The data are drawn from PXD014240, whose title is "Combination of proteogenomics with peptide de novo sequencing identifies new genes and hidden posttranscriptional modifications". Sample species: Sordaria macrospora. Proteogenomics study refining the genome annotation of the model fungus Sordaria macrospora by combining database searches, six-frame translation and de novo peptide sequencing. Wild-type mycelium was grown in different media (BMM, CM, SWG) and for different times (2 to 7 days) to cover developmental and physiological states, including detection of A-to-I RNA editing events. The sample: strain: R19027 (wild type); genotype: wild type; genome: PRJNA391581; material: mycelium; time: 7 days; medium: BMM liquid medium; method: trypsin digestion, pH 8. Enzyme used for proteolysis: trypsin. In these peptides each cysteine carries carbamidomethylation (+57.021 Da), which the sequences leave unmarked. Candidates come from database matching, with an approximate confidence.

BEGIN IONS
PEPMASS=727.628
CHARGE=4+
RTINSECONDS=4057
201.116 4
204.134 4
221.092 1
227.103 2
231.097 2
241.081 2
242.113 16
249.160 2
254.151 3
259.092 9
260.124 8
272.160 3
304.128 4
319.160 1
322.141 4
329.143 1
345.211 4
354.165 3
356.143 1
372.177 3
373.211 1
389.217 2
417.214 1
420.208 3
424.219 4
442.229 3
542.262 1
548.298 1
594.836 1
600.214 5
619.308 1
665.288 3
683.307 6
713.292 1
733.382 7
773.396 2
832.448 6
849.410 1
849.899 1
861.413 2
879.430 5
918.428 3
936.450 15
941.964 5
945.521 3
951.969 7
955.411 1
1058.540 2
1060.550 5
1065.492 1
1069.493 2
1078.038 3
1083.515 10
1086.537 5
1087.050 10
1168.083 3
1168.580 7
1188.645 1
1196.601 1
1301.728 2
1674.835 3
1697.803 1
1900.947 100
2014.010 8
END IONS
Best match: STAISLYGTLPEEEDIKDIVGQKTDGK
Confidence: 99%
Lower-ranked matches: none close
Modified residues: none | Monoisotopic mass: 2906.4761 Da | Intensity explained: 70% | Protein's organism: Sordaria macrospora | Neutral mass: 2906.483 Da | Residues whose order the peaks leave open: S1-A3, S5-L6, G8-T9, P11-E12, E14-D15, G21-Q22, G26-K27
Peak identities: y2 (204.134), YG internal (221.092), PE internal (227.103), EE-CO internal (231.097), EE-H2O internal (241.081), b3-H2O (242.113), AIS-H2O internal (254.151), EE internal (259.092), b3 (260.124), AIS internal (272.160), YGT-H2O internal (304.128), y3 (319.160), YGT internal (322.141), a4 (345.211), PEE internal (356.143), b4 (373.211), y4 (420.208), b5-H2O (442.229), y5 (548.298), y11^2+ (594.836), PEEED internal (600.214), PEEEDI internal (713.292), y7 (733.382), y14^2+ (773.396), y8 (832.448), y17-H2O^2+ (941.964), y9 (945.521), y10 (1060.550), y20-NH3^2+ (1078.038), y20^2+ (1086.537), y21^2+ (1168.083), y11 (1188.645), y12 (1301.728), y15 (1674.835), y17 (1900.947), y18 (2014.010)